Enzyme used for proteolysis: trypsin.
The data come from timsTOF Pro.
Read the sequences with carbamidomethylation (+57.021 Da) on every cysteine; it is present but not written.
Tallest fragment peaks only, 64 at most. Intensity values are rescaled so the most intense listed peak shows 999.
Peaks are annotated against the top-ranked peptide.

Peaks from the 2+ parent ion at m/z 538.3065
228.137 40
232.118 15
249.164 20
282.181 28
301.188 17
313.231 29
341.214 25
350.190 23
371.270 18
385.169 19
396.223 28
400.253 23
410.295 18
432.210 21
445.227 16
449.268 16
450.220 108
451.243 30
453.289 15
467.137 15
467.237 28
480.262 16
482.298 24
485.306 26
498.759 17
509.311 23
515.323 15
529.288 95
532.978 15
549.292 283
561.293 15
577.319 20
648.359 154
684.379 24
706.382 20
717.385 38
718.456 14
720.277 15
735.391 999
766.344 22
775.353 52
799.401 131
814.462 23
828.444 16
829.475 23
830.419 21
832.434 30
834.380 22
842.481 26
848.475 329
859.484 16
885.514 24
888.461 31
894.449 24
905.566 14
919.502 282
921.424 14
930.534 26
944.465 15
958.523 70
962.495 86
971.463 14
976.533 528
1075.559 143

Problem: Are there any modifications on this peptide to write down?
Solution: No, none to report.

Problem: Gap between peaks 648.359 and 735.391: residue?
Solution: Difference 87.032, in line with serine (S) (residue mass 87.032).

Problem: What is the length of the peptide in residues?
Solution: Its length is 11 residues.

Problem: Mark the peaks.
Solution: 228.137 is b_3, 432.210 is y_4-H2O, 450.220 is y_4, 480.262 is y_10-NH3²⁺, 509.311 is b_6-H2O, 549.292 is y_5, 648.359 is y_6, 717.385 is y_7-H2O, 735.391 is y_7, 848.475 is y_8, 919.502 is y_9, 958.523 is y_10-H2O, 976.533 is y_10

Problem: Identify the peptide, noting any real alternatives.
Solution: VGALSVVTDSK, firm

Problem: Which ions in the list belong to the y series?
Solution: y4, y5, y6, y7, y8, y9 and y10.

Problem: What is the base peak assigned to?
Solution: m/z 735.391 represents y_7, namely the last 7 residues (SVVTDSK), charge 1+.

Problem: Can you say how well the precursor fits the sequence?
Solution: From the calculated m/z, 538.3033, an error of +5.9 ppm follows.